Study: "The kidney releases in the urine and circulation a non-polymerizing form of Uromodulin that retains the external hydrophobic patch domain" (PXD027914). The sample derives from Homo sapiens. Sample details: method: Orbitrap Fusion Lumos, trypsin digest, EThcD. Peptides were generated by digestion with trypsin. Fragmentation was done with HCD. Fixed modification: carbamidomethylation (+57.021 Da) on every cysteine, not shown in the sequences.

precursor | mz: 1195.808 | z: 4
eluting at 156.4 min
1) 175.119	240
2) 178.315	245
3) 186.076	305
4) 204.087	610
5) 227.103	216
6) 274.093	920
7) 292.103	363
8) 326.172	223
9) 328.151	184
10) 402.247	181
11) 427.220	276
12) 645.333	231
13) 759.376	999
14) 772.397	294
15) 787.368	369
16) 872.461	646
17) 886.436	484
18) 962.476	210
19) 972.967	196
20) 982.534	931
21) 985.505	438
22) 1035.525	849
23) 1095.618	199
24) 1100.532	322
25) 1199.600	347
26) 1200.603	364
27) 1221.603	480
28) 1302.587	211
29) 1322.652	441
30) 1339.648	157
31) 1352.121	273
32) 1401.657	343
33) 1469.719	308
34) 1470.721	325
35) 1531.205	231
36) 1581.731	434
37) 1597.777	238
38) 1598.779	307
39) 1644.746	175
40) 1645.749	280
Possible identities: no reliable match